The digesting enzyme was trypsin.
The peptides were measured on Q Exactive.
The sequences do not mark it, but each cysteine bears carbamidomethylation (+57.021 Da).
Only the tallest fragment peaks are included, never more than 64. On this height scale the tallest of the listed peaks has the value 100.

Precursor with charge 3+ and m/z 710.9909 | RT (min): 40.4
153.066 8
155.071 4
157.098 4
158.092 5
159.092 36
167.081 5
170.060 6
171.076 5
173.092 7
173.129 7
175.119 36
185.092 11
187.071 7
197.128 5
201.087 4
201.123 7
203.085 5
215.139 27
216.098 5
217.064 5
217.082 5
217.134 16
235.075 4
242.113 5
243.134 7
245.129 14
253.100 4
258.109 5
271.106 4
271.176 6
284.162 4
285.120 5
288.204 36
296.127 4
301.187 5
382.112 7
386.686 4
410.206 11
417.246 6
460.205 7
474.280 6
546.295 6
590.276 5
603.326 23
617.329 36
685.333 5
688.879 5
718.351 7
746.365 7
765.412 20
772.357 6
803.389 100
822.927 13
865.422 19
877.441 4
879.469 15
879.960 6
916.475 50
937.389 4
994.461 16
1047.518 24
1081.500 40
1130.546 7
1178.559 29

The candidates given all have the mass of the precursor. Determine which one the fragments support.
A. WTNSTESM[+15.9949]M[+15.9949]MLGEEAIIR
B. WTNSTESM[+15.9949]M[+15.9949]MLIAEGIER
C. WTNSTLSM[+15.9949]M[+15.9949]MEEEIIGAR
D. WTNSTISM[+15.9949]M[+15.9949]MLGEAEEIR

D, namely WTNSTISM[+15.9949]M[+15.9949]MLGEAEEIR. Matched b and y ions stand at 3 for A, 2 for B, 3 for C and 9 for D.

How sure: probable, 95%
Labelled peaks: {"158.092": "y1-NH3", "159.092": "imm W", "173.092": "internal EA-CO", "173.129": "internal IS-CO", "175.119": "y1", "187.071": "internal GE", "197.128": "internal TI-H2O", "201.087": "internal EA", "201.123": "internal IS", "215.139": "internal TI", "216.098": "internal TN", "217.064": "internal SM[+15.9949]-H2O", "235.075": "internal SM[+15.9949]", "243.134": "internal EI", "258.109": "internal GEA", "271.176": "y2-NH3", "288.204": "y2", "382.112": "internal SM[+15.9949]M[+15.9949]", "417.246": "y3", "546.295": "y4", "617.329": "y5", "685.333": "b6-H2O", "746.365": "y6", "772.357": "b7-H2O", "803.389": "y7", "916.475": "y8", "1047.518": "y9", "1130.546": "y10-CH4SO"}